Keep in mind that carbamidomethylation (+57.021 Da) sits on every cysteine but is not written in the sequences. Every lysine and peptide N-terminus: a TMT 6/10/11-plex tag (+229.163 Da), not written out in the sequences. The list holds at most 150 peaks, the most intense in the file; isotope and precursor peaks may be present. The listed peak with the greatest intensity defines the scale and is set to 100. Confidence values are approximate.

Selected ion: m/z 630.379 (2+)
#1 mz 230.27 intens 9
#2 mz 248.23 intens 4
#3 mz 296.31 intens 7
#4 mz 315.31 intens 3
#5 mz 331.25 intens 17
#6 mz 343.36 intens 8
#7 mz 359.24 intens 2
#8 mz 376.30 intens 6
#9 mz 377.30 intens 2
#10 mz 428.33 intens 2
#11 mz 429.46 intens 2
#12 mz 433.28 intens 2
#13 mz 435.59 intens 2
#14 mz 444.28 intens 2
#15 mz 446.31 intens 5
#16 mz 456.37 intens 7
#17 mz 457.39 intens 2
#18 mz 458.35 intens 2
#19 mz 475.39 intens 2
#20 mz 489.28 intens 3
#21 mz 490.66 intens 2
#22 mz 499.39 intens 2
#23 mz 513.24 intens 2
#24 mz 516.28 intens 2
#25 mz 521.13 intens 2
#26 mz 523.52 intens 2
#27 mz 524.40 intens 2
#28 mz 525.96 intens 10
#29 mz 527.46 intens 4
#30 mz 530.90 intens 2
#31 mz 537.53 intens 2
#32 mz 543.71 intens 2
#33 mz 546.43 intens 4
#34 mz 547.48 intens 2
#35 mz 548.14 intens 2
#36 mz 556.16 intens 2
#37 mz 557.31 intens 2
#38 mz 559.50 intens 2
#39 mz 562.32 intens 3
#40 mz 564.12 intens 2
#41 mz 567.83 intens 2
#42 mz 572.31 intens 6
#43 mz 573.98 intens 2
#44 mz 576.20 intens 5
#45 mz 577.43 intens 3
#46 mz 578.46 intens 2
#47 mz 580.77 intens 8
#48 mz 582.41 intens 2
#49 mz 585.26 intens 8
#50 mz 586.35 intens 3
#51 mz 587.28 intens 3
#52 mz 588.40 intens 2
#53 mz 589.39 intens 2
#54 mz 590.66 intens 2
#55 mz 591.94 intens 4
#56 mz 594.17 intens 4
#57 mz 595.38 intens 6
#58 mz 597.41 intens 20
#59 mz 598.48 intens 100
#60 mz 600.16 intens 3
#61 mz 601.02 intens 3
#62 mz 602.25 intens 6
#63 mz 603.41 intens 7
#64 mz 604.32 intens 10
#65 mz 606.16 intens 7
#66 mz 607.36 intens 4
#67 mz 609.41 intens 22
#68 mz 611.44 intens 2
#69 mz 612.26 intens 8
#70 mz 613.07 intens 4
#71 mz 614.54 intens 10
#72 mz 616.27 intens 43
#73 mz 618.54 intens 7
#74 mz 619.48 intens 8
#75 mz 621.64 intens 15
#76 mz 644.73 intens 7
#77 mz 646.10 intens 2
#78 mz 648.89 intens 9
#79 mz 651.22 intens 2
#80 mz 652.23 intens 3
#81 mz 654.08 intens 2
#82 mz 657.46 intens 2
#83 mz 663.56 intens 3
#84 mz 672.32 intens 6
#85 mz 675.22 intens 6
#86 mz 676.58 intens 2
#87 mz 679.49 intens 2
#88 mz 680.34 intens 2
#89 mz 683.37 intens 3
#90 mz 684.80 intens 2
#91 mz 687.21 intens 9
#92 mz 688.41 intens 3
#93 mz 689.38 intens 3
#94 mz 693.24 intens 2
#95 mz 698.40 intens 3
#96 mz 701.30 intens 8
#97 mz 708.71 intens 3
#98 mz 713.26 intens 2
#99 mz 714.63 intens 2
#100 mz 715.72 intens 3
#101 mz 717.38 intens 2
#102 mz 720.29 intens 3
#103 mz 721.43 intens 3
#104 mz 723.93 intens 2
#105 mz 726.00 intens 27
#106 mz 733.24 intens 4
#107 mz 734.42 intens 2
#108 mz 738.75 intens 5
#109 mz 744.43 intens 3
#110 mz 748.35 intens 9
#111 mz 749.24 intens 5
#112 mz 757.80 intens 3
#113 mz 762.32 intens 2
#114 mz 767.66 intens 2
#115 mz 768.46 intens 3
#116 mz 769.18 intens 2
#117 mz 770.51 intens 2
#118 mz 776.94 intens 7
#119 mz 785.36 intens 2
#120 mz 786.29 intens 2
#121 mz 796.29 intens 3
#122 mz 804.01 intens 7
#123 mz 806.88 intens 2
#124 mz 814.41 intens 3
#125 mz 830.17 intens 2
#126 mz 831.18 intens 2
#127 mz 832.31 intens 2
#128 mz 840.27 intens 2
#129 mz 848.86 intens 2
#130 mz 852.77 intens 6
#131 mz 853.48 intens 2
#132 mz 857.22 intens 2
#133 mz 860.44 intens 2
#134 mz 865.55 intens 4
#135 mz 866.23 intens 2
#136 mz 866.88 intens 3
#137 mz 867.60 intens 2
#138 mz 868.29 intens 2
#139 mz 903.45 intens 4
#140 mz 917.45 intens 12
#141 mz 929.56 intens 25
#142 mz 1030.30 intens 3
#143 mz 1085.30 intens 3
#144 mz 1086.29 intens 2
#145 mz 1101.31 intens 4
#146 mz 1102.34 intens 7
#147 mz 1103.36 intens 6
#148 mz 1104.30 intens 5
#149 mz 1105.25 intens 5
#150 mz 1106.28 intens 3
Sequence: LLASSIN(+0.98)GVR, 99%
Modifications: deamidation on N7; Elemental formula: C52[13C]4H99N14[15N]O17; Matched intensity: 17%; Bond coverage: 7 of 9; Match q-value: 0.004; Species: Homo sapiens; Neutral mass: 1258.743 Da
Matched peaks:
a1 315.31
y3 331.25
b1 343.36
y4 446.31
b2 456.37
b2 13C 457.39
b3 527.46
b4-NH3 597.41
b4 614.54
parent-H2O^2 621.64
b5 701.30
y9 917.45
b7 929.56

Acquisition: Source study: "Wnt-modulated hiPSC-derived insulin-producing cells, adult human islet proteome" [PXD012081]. The specimen is from Homo sapiens. The sample: run type: fraction series; material: hiPSC-derived pancreatic endocrine cells and adult pancreatic islets (mixed in TMT pool); extract: basic pH reversed-phase peptide fraction. Digest: trypsin. The fragmentation method was CID, and the measurements were made on Orbitrap Fusion. The fragment scans are low resolution (about ±0.5 m/z).